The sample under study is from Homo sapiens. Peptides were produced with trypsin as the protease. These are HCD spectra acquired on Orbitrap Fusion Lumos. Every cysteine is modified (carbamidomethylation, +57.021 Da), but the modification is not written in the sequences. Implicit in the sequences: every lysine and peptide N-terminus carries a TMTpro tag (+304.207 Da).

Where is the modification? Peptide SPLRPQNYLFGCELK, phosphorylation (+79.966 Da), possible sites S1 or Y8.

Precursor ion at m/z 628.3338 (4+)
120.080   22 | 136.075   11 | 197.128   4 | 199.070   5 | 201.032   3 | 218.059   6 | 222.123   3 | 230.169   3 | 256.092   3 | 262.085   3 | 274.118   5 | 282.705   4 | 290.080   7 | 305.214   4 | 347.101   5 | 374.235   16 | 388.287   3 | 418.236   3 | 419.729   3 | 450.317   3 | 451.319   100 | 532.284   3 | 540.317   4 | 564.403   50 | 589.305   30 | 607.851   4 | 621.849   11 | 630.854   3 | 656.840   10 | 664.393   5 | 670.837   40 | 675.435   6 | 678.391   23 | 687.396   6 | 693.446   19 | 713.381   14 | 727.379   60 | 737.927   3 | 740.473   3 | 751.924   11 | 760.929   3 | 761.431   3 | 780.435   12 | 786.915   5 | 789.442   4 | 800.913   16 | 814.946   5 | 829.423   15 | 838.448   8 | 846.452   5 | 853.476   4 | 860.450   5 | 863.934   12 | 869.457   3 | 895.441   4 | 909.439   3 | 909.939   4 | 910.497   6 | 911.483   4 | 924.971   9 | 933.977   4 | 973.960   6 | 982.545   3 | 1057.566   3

S[Phospho]PLRPQNYLFGCELK, with S1 as the site. With the modification on S1 there is a fit to b6++ at 532.284, b7++ at 589.305 and b4 at 838.448; with it on Y8 there is not.

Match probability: 99%
Fragment assignments:
120.080  Imm-F
136.075  Imm-Y
218.059  internal GC
262.085  internal CE-CO
282.705  y2++
290.080  internal CE
305.214  whole tag
347.101  internal GCE
418.236  y4-H2O++
419.729  b4++
451.319  y1
532.284  b6++
540.317  b7-H3PO4++
564.403  y2
589.305  b7++
621.849  b8-H3PO4++
670.837  b8++
675.435  y3-H2O
678.391  b9-H3PO4++
693.446  y3
727.379  b9++
740.473  b4-H3PO4
751.924  b10-H3PO4++
780.435  b11-H3PO4++
800.913  b10++
829.423  b11++
838.448  b4
853.476  y4
860.450  b12-H3PO4++
909.439  b12++
909.939  b12++ isotope
910.497  y5
924.971  b13-H3PO4++
973.960  b13++
1057.566  y6